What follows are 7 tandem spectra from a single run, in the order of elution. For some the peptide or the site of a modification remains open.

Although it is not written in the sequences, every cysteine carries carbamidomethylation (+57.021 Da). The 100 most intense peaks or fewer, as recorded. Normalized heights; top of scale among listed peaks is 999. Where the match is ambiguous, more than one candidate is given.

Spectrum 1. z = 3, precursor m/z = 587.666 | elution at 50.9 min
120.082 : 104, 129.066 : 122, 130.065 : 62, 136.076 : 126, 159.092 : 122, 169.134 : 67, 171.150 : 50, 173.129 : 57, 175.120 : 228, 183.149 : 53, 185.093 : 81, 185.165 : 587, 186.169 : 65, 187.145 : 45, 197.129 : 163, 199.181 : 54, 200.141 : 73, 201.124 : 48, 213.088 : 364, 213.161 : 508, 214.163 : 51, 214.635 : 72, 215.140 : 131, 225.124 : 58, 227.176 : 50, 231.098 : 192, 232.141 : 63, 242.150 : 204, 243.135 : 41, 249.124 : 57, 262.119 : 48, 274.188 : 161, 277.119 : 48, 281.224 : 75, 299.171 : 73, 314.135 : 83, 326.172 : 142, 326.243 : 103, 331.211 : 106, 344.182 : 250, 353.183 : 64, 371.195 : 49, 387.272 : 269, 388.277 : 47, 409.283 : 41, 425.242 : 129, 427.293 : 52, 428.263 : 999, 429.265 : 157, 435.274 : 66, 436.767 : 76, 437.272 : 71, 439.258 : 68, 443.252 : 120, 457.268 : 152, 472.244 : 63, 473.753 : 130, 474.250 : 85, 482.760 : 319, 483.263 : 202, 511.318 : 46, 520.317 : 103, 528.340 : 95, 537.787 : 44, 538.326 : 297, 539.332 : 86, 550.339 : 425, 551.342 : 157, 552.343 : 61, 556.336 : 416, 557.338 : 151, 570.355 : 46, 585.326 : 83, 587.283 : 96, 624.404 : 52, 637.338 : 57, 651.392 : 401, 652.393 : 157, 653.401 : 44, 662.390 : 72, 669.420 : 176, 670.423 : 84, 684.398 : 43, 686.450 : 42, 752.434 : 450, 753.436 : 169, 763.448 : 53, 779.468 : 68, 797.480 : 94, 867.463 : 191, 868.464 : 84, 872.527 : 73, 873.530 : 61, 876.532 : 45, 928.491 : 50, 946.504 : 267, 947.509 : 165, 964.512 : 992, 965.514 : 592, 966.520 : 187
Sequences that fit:
* VLLTELQPDTTYIVR - 0.99
PTMs: none
Bond coverage: 12 of 14
Organism: Homo sapiens
Residues whose order the peaks leave open: V1-L2
Ion assignments: 964.512 [y8], 965.514 [y8 isotope], 185.165 [a2], 213.161 [b2], 752.434 [y6], 550.339 [y4], 556.336 [b5], 213.088 [int. PD], 482.760 [y8^2+], 538.326 [b5-18], 387.272 [y3], 946.504 [y8-18], 344.182 [int. LTE], 175.120 [y1], 242.150 [int. LQ], 483.263 [y8^2+ isotope], 231.098 [int. TE], 867.463 [y7], 966.520 [y8 2nd isotope], 669.420 [b6], 753.436 [y6 isotope], 947.509 [y8-18 isotope], 197.129 [int. LT-18], 274.188 [y2], 551.342 [y4 isotope], 457.268 [int. LLTE], 557.338 [b5 isotope], 326.172 [int. LTE-18], 215.140 [int. LT], 473.753 [y8-18^2+], 136.076 [immonium Y], 326.243 [b3], 528.340 [a5], 797.480 [b7], 539.332 [b5-18 isotope], 474.250 [y8-18^2+ isotope], 868.464 [y7 isotope], 670.423 [b6 isotope], 314.135 [int. PDT], 185.093 [int. PD-28], 779.468 [b7-18], 186.169 [a2 isotope], 353.183 [int. ELQ-18], 472.244 [int. TELQ], 552.343 [y4 2nd isotope], 225.124 [int. EL-18], 199.181 [int. LL-28], 427.293 [b4], 214.163 [b2 isotope], 227.176 [int. LL], 371.195 [int. ELQ], 388.277 [y3 isotope], 187.145 [int. LT-28], 537.787 [y9-18^2+], 243.135 [int. EL], 409.283 [b4-18]

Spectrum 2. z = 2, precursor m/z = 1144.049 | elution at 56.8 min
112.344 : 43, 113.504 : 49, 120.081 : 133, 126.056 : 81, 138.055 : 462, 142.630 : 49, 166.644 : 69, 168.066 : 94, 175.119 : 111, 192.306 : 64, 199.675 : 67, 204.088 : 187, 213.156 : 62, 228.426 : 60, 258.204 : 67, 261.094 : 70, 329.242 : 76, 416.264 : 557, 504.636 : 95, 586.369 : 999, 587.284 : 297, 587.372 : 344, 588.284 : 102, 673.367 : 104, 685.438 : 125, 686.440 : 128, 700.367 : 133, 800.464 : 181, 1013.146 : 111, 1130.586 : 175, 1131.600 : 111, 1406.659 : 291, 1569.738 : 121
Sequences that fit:
* ETFNLLYM[+15.9949]ESDQDVGIQLR - 0.90
PTMs: oxidation on M8
Bond coverage: 8 of 18
Organism: Homo sapiens
Residues whose order the peaks leave open: E1-L6, M8-E9, S10-Q12, G15-I16, Q17-L18
Ion assignments: 586.369 [y5], 416.264 [y3], 587.372 [y5 isotope], 587.284 [b5-18], 1406.659 [y12], 800.464 [y7], 1130.586 [y10], 120.081 [immonium F], 700.367 [b6-18], 685.438 [y6], 1569.738 [y13], 175.119 [y1], 588.284 [b5-18 isotope]

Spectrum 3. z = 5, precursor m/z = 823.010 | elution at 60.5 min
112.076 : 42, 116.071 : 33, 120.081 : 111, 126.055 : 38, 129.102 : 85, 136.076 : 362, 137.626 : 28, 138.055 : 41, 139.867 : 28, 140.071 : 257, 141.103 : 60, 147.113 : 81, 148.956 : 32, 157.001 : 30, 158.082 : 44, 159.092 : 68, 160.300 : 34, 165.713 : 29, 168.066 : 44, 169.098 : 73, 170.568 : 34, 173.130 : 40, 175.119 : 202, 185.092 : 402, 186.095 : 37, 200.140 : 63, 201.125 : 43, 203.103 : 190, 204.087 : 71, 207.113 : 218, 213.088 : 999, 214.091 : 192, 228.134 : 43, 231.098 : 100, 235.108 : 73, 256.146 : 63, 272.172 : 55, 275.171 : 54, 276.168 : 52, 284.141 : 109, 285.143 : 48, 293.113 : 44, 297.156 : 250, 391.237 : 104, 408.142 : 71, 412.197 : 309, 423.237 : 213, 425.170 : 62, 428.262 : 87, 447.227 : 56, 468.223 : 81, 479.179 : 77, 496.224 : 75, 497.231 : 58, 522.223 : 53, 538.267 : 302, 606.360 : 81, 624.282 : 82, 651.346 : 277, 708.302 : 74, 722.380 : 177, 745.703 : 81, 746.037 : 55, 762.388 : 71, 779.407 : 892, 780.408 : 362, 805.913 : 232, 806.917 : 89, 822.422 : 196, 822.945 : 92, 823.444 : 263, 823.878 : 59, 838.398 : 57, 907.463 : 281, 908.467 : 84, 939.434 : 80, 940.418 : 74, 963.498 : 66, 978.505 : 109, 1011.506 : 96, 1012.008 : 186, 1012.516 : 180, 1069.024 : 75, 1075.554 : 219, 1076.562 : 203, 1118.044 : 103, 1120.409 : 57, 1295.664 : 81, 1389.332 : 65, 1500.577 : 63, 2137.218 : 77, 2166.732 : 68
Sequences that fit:
* DRATDVDREDKLWLKPYVDLQAYEDPAQGALDFTR via the M+1 peak - 0.80
* DRATDVDREDKLWLKPYVDLQ[+0.9840]AYEDPAQGALDFTR - 0.10
Either deamidation, or the instrument picked a heavier isotope.
Organism: Homo sapiens
Ion assignments for the first candidate: 779.407 [y7], 780.408 [y7 isotope], 136.076 [immonium Y], 538.267 [y4], 907.463 [y8], 651.346 [y5], 297.156 [int. PAQ], 1075.554 [y10], 423.237 [y3], 1076.562 [y10 isotope], 175.119 [y1], 722.380 [y6], 120.081 [immonium F], 978.505 [y9], 908.467 [y8 isotope], 479.179 [int. AYED], 762.388 [y7-17], 408.142 [int. YED], 159.092 [immonium W], 447.227 [int. ALDF], 276.168 [y2]

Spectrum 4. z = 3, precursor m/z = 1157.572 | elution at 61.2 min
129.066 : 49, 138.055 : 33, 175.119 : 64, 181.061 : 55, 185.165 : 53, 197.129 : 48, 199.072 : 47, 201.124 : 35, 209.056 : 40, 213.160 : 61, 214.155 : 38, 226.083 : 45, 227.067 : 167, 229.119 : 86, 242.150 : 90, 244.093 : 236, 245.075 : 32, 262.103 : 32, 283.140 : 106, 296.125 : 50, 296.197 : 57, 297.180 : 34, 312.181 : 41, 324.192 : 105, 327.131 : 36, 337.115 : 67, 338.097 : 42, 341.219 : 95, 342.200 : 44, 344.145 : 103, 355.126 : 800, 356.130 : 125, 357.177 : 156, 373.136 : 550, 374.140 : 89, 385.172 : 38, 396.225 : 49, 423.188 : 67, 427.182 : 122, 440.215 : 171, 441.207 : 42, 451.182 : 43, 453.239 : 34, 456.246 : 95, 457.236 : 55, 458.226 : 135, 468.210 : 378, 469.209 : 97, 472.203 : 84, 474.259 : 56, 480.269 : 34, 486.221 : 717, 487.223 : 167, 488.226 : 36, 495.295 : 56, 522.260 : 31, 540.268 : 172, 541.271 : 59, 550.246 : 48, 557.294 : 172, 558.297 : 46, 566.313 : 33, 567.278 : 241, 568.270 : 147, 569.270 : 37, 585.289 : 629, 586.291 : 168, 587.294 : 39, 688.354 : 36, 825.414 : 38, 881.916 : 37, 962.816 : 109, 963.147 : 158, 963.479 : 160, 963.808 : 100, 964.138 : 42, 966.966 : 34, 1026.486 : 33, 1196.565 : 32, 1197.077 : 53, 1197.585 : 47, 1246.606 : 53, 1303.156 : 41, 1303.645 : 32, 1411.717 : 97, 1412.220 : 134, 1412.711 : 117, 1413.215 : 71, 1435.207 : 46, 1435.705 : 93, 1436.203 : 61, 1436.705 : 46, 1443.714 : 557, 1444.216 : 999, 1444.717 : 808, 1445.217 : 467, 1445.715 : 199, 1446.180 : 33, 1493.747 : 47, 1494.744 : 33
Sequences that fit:
* EDQLVPGQLVAM[+15.9949]LQGIASGMNYLSNHNYVHR - 0.98
PTMs: oxidation on M12
Bond coverage: 12 of 30
Organism: Homo sapiens
Residues whose order the peaks leave open: E1-D2, P6-V10, A11-Q14, G15-I16, A17-L23, S24-N25, N27-V29
Ion assignments: 1444.216 [y26^2+ isotope], 1444.717 [y26^2+ 2nd isotope], 355.126 [b3-18], 486.221 [b4], 585.289 [b5], 1443.714 [y26^2+], 373.136 [b3], 1445.217 [y26^2+ 3rd isotope], 468.210 [b4-18], 567.278 [b5-18], 244.093 [int. DQ], 557.294 [y4-17], 586.291 [b5 isotope], 227.067 [b2-18], 487.223 [b4 isotope], 357.177 [int. DQL], 568.270 [b5-17], 458.226 [a4], 1412.220 [y26-64^2+ isotope], 356.130 [b3-18 isotope], 1412.711 [y26-64^2+ 2nd isotope], 283.140 [int. PGQ], 1411.717 [y26-64^2+], 456.246 [int. DQLV], 341.219 [int. QLV], 1435.705 [y26-17^2+ isotope], 242.150 [int. QL], 374.140 [b3 isotope], 1413.215 [y26-64^2+ 3rd isotope], 175.119 [y1], 213.160 [int. LV], 1436.203 [y26-17^2+ 2nd isotope], 495.295 [int. PGQLV], 1197.077 [y21^2+ isotope], 185.165 [int. LV-28], 396.225 [int. PGQL], 197.129 [int. VP], 1197.585 [y21^2+ 2nd isotope], 1436.705 [y26-17^2+ 3rd isotope], 1435.207 [y26-17^2+], 558.297 [y4-17 isotope], 312.181 [y2], 587.294 [b5 2nd isotope], 214.155 [int. QL-28], 825.414 [y6], 569.270 [b5-17 isotope], 881.916 [y15^2+], 488.226 [b4 2nd isotope], 688.354 [y5], 201.124 [int. LS], 966.966 [y17^2+], 1026.486 [y8], 1196.565 [y21^2+], 245.075 [b2]

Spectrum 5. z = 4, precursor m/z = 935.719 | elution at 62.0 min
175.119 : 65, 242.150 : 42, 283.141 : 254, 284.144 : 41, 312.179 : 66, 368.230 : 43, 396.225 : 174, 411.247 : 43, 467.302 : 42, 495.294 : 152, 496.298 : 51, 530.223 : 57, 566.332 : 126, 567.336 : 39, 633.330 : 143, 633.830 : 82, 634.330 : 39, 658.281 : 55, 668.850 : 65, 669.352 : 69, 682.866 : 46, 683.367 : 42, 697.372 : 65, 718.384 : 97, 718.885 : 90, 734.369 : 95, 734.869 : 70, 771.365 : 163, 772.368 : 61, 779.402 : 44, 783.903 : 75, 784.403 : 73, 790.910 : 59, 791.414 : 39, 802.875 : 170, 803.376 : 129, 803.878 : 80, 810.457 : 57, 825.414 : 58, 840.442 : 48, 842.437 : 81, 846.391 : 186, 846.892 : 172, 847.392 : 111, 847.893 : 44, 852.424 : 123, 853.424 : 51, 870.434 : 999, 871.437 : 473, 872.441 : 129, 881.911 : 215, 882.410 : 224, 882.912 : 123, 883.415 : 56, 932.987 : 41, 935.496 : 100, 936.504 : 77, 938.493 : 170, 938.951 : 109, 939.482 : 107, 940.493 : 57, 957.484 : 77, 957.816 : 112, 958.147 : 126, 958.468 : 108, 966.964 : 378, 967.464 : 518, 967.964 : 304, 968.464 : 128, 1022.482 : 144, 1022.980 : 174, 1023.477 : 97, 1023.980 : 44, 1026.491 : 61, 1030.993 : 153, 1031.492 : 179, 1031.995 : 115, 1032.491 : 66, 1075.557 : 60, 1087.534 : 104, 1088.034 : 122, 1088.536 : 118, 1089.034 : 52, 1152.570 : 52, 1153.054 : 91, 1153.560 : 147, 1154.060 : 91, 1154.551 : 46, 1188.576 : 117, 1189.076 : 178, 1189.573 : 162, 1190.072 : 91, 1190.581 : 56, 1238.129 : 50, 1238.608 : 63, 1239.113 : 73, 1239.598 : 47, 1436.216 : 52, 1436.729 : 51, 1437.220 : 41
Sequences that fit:
* EREDQLVPGQLVAMLQGIASGMNYLSNHNYVHR - 0.99
PTMs: none
Bond coverage: 20 of 32
Organism: Homo sapiens
Residues whose order the peaks leave open: E1-D4, P8-Q10, G21-L25, S26-N27, H28-Y30
Ion assignments: 870.434 [b7], 967.464 [y17^2+ isotope], 871.437 [b7 isotope], 966.964 [y17^2+], 967.964 [y17^2+ 2nd isotope], 283.141 [int. PGQ], 882.410 [y15^2+ isotope], 881.911 [y15^2+], 846.391 [y14^2+], 1031.492 [y18^2+ isotope], 1189.076 [y21^2+ isotope], 396.225 [int. PGQL], 1022.980 [y18-17^2+ isotope], 846.892 [y14^2+ isotope], 802.875 [y13^2+], 771.365 [b6], 1189.573 [y21^2+ 2nd isotope], 1030.993 [y18^2+], 495.294 [int. PGQLV], 1153.560 [y20^2+ isotope], 1022.482 [y18-17^2+], 633.330 [b11^2+], 803.376 [y13^2+ isotope], 872.441 [b7 2nd isotope], 968.464 [y17^2+ 3rd isotope], 566.332 [int. PGQLVA], 958.147 [y26^3+ 2nd isotope], 852.424 [b7-18], 882.912 [y15^2+ 2nd isotope], 1088.034 [y19^2+ isotope], 1088.536 [y19^2+ 2nd isotope], 1188.576 [y21^2+], 1031.995 [y18^2+ 2nd isotope], 957.816 [y26^3+ isotope], 847.392 [y14^2+ 2nd isotope], 1087.534 [y19^2+], 718.384 [b13^2+], 1023.477 [y18-17^2+ 2nd isotope], 1154.060 [y20^2+ 2nd isotope], 1190.072 [y21^2+ 3rd isotope], 1153.054 [y20^2+], 718.885 [b13^2+ isotope], 633.830 [b11^2+ isotope], 842.437 [a7], 803.878 [y13^2+ 2nd isotope], 957.484 [y26^3+], 783.903 [b14^2+], 784.403 [b14^2+ isotope], 1032.491 [y18^2+ 3rd isotope], 312.179 [y2], 175.119 [y1], 772.368 [b6 isotope], 1026.491 [y8], 825.414 [y6], 530.223 [b4], 883.415 [y15^2+ 3rd isotope], 658.281 [b5], 1089.034 [y19^2+ 3rd isotope], 1152.570 [b10], 853.424 [b7-18 isotope], 496.298 [int. PGQLV isotope], 840.442 [b15^2+], 682.866 [b12^2+], 1023.980 [y18-17^2+ 3rd isotope], 847.893 [y14^2+ 3rd isotope], 411.247 [y3], 683.367 [b12^2+ isotope], 242.150 [int. QL], 932.987 [b17^2+], 284.144 [int. PGQ isotope], 567.336 [int. PGQLVA isotope], 634.330 [b11^2+ 2nd isotope]

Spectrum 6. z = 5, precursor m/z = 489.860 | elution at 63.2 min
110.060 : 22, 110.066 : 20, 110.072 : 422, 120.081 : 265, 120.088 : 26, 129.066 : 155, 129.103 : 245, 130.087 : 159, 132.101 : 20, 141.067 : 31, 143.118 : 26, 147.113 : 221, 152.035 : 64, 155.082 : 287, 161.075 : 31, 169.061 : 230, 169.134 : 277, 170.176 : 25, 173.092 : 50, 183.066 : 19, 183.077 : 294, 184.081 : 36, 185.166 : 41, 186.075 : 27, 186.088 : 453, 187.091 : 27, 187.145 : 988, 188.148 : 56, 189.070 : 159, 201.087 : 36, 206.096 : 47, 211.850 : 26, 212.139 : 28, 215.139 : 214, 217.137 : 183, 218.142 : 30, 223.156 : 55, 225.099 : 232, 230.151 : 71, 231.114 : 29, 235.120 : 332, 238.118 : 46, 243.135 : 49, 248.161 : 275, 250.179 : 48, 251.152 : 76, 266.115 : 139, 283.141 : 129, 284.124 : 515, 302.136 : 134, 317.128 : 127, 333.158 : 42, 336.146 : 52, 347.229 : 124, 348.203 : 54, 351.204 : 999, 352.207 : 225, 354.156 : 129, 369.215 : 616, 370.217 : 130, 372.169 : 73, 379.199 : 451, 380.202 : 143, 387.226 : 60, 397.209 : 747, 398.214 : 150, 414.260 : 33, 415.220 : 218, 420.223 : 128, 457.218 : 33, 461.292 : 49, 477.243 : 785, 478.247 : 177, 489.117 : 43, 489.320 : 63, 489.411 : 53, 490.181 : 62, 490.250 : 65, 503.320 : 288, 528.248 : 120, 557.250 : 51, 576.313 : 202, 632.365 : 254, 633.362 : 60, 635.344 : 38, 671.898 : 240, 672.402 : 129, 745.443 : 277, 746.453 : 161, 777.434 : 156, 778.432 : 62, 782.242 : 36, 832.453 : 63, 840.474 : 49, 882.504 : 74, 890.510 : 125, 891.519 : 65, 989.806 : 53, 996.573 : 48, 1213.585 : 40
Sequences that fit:
* EATIMGQFSHPHILHLEGVVTK via the M+1 peak - 0.60
* EATIMGQ[+0.9840]FSHPHILHLEGVVTK - 0.30
Either deamidation, or the instrument picked a heavier isotope.
Organism: Homo sapiens
Ion assignments for the first candidate: 397.209 [b4-18], 284.124 [b3-18], 110.072 [immonium H], 183.077 [b2-18], 503.320 [y5], 745.443 [y7], 248.161 [y2], 120.081 [immonium F], 632.365 [y6], 129.103 [y1-18], 671.898 [y12^2+], 147.113 [y1], 415.220 [b4], 215.139 [y4-17^2+], 746.453 [y7 isotope], 130.087 [y1-17], 398.214 [b4-18 isotope], 302.136 [b3], 672.402 [y12^2+ isotope], 354.156 [int. FSH-18], 317.128 [int. MGQ], 347.229 [y3], 528.248 [b5-18], 882.504 [y8], 372.169 [int. FSH], 230.151 [y2-18], 387.226 [a4], 348.203 [int. PHI], 173.092 [a2], 333.158 [int. GQF], 184.081 [b2-18 isotope], 201.087 [b2]

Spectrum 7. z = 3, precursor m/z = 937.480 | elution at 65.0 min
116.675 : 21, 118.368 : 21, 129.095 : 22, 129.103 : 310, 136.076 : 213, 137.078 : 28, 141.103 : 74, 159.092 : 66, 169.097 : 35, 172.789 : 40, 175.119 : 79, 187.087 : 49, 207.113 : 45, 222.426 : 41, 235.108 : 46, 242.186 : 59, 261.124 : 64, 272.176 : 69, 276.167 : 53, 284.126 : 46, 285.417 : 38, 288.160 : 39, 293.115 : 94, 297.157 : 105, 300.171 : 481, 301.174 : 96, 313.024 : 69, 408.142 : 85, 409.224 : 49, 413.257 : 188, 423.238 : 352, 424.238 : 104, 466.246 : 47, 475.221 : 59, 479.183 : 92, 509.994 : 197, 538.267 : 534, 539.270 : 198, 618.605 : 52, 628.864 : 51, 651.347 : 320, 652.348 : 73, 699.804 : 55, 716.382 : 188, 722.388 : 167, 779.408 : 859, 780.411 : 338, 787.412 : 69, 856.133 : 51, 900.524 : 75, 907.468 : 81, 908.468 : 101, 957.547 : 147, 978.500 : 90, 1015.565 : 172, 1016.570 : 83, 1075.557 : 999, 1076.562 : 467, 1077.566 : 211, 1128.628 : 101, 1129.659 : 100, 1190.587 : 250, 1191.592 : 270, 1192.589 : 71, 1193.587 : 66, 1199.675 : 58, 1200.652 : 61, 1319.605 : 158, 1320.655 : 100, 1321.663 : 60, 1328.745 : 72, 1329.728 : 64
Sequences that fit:
* LWLKPYVDLQAYEDPAQGALDFTR via the M+1 peak - 0.90
PTMs: none
Bond coverage: 17 of 23
Organism: Homo sapiens
Residues whose order the peaks leave open: L1-W2, K4-V7, L9-Q10, A11-Y12
Ion assignments: 1075.557 [y10], 779.408 [y7], 538.267 [y4], 300.171 [b2], 1076.562 [y10 isotope], 423.238 [y3], 780.411 [y7 isotope], 651.347 [y5], 1191.592 [y11 isotope], 1190.587 [y11], 136.076 [immonium Y], 1077.566 [y10 2nd isotope], 539.270 [y4 isotope], 413.257 [b3], 1015.565 [b8], 722.388 [y6], 1319.605 [y12], 297.157 [int. PAQ], 424.238 [y3 isotope], 908.468 [y8 isotope], 301.174 [b2 isotope], 293.115 [int. YE], 978.500 [y9], 408.142 [int. YED], 1016.570 [b8 isotope], 907.468 [y8], 175.119 [y1], 900.524 [b7], 141.103 [int. PA-28], 652.348 [y5 isotope], 1192.589 [y11 2nd isotope], 272.176 [a2], 159.092 [immonium W], 1193.587 [y11 3rd isotope], 261.124 [y4-17^2+], 242.186 [int. LK], 475.221 [int. PYVD], 276.167 [y2], 628.864 [b10^2+], 284.126 [int. DPA], 235.108 [int. AY], 207.113 [int. AY-28], 169.097 [int. PA], 137.078 [immonium Y isotope]

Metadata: Sample species: Homo sapiens. Digested with trypsin. Fragmentation used: HCD.